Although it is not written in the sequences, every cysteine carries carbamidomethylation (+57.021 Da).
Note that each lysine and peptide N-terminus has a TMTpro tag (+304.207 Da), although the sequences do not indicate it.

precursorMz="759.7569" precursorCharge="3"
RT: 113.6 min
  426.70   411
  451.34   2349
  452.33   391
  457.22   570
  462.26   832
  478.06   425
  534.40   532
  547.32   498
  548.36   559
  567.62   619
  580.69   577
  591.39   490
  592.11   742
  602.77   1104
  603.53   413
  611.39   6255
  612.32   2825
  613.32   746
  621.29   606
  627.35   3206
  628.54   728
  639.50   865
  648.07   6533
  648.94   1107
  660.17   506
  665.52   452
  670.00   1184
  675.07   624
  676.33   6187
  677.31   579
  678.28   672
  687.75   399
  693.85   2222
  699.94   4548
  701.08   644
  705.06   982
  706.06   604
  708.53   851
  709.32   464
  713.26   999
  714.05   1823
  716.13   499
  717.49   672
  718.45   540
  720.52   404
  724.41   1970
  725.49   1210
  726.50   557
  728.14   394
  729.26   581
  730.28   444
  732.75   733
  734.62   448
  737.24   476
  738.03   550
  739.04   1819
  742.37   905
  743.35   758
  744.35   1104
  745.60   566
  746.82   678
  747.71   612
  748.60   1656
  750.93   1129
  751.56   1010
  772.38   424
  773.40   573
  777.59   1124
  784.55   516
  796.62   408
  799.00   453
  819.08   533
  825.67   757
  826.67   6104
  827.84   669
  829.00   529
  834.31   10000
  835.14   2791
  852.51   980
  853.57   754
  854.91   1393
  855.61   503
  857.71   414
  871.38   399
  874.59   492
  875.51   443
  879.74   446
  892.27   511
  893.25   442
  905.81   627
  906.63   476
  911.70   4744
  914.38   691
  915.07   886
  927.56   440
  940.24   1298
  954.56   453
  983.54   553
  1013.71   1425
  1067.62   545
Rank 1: YTISNALNLMQICK
ID confidence: fairly high
Modified residues: only the fixed ones; Molecular formula: C88[13C]14H171N21[15N]4O28S2; Monoisotopic mass: 2276.2518 Da; Precursor error: -1.3 ppm; Bond coverage: 8 of 13; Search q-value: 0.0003; Stretches of unproven order: Y1-T2, I3-A6, N8-L9
Fragment annotation:
451.34 y1
611.39 y2
724.41 y3
852.51 y4
983.54 y5
854.91 y12(2+)
954.56 b6
1067.62 b7
648.07 b9(2+)
777.59 b11(2+)
834.31 b12(2+)
452.33 y1 iso1
612.32 y2 iso1
725.49 y3 iso1

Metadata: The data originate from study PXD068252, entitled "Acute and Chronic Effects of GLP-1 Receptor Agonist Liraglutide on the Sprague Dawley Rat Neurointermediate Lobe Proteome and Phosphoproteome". The sample comes from Rattus norvegicus. Experimental condition: material: neurointermediate lobe of pituitary; strain: Sprague Dawley; fraction: 12. Digestion: trypsin. Which instrument and fragmentation? Orbitrap Fusion Lumos and CID. Fragment m/z values are accurate only to about 0.5.